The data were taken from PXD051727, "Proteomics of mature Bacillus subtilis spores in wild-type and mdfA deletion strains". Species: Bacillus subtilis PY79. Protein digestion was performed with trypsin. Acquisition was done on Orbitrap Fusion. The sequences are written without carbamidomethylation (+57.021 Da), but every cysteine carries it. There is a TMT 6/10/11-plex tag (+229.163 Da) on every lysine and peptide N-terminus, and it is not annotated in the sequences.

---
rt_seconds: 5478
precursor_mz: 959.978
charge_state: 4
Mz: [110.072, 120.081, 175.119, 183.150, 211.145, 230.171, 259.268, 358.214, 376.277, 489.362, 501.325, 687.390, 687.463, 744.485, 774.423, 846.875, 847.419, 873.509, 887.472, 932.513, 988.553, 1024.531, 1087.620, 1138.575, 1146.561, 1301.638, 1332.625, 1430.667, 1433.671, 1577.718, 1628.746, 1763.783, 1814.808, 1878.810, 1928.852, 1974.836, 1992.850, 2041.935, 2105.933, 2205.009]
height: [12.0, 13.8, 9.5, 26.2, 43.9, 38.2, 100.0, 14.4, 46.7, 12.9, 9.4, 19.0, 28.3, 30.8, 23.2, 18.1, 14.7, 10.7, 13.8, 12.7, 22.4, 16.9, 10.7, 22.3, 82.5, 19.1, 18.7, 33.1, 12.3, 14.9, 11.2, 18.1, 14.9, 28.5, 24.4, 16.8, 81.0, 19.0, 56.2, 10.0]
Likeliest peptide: SAIAN(+0.98)AEHNYEM(+15.99)DANNLVISQAFVDEGPTLK
ID confidence: strong, 95%
Modified residues: deamidation on N5 and oxidation on M12
Formula: C161[13C]8H264N40[15N]2O57S
Explained intensity: 42%
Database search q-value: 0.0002
Taxon: Bacillus subtilis
Stretches of unproven order: S1-I3, A4-N5, A6-E7, N15-F23, D25-E26, P28-T29
What each peak is:
Imm-H	110.072
Imm-F	120.081
whole tag	230.171
y1	376.277
y2	489.362
b3	501.325
b5	687.390
y4	687.463
y5	744.485
b13++	846.875
b7	887.472
y7	988.553
b8	1024.531
y8	1087.620
b9	1138.575
b10	1301.638
b11	1430.667
b12	1577.718
b13-CH4SO	1628.746
b14	1763.783
b16-NH3	1974.836